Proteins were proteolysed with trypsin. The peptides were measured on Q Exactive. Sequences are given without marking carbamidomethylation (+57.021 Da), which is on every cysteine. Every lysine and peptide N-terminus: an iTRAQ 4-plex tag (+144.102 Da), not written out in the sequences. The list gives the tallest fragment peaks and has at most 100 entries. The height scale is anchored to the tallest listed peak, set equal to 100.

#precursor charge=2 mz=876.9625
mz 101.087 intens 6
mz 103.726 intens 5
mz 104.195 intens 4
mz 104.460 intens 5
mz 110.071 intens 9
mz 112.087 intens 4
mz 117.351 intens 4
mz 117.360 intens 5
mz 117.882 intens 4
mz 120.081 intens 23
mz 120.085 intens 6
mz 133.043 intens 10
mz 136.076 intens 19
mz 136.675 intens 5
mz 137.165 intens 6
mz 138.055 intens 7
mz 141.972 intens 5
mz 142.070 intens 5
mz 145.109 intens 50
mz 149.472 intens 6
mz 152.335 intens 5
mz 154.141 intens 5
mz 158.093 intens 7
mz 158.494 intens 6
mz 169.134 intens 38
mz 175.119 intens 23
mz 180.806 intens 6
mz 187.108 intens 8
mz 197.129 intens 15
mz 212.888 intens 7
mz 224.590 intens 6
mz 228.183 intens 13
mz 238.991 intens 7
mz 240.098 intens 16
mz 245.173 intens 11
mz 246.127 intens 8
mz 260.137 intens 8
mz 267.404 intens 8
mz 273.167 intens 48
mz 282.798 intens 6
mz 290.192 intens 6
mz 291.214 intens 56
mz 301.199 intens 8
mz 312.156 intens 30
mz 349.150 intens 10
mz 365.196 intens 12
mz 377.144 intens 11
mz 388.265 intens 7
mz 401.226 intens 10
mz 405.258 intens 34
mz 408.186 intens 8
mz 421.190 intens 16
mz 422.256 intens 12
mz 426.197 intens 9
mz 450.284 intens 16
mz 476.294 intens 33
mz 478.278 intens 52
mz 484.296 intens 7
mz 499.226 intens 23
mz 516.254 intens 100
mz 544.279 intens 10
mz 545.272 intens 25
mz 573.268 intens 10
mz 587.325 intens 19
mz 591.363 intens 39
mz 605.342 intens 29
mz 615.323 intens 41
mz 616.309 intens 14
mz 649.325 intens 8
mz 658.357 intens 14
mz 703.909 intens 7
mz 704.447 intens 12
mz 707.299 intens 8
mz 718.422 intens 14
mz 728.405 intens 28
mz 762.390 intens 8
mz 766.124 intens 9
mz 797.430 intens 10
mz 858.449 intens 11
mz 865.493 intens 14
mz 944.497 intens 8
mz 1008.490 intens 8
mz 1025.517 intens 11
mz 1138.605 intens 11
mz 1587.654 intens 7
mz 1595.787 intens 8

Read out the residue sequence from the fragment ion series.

The 2+ precursor ion, m/z 876.9625, has neutral mass 1751.910 Da.

y series | from C-terminus | start H2O + H+ (19.018):
y1 291.214: +272.196 = K(+144.10)
y2 405.258: +114.044 = N
y3 476.294: +71.036 = A
y4 605.342: +129.048 = E
y5 718.422: +113.080 = L/I
y6 865.493: +147.071 = F
y7 1025.517: +160.024 = C(+57.02)
y8 1138.605: +113.088 = L/I
Last y -> MH+ (whole peptide): 614.31 = an unread stretch

b ions, from the N-terminus, starting at a proton (1.007):
b1 273.167: +272.160 = Q with the terminal +144.10
b2 401.226: +128.059 = Q
b3 516.254: +115.028 = D
b4 615.323: +99.069 = V
b5 728.405: +113.082 = L/I

Matched to QQDVLCFLEANK, 1751.912 Da calc. The masses do not tell L from I, so that choice is not read from the ladders.

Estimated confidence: high
Fragment assignments:
- y1, 291.21
- y2, 405.26
- y3, 476.29
- y4, 605.34
- y5, 718.42
- y6, 865.49
- y7, 1025.52
- y8, 1138.61
- b1, 273.17
- b2, 401.23
- b3, 516.25
- b4, 615.32
- b5, 728.41
- y4-H2O, 587.33
- y7-NH3, 1008.49
- b3-NH3, 499.23
- a1, 245.17
- LCF internal, 421.19
- immonium F, 120.08
- immonium C(cam), 133.04
- cleaved tag, 145.11